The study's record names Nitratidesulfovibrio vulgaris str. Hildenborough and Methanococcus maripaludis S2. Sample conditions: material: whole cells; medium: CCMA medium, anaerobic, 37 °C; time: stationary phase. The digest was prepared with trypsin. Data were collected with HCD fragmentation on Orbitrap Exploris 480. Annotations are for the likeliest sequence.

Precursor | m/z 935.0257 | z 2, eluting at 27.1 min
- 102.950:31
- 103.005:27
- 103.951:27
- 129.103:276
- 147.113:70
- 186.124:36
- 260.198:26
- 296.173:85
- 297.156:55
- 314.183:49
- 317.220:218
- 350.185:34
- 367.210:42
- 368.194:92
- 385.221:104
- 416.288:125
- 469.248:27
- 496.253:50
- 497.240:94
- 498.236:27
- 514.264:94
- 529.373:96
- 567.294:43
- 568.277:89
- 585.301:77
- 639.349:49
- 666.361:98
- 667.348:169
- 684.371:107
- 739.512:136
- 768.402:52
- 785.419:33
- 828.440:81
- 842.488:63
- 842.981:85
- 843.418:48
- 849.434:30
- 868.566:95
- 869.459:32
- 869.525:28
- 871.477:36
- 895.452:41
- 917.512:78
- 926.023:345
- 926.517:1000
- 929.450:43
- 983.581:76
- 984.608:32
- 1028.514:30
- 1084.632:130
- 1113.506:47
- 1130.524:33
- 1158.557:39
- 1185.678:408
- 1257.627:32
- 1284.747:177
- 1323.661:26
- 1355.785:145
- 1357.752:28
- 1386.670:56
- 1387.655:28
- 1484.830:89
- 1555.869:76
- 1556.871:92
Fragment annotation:
ion	m/z
y_1	147.11
y_2	260.20
y_3	317.22
y_4	416.29
y_5	529.37
y_7	739.51
y_9	983.58
y_10	1084.63
y_11	1185.68
y_12	1284.75
y_13	1355.79
y_14	1484.83
y_15	1555.87
y_16²⁺	842.49
b_3	314.18
b_4	385.22
b_5	514.26
b_6	585.30
b_7	684.37
b_8	785.42
y_1-H2O	129.10
b_3-H2O	296.17
b_3-NH3	297.16
b_4-H2O	367.21
b_4-NH3	368.19
b_5-H2O	496.25
b_5-NH3	497.24
b_6-H2O	567.29
b_6-NH3	568.28
b_7-H2O	666.36
b_7-NH3	667.35
b_11-NH3	1113.51
prec-H2O²⁺	926.02
prec-NH3²⁺	926.52
internal-GK	186.12
y_15+i	1556.87
Peptide call: QGKAEAVTTDEPILVGLK - firm
Formula: C82H141N21O28; Theoretical neutral mass: 1868.0255 Da; Bonds covered: 14 of 17; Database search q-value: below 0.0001; Organism: Nitratidesulfovibrio vulgaris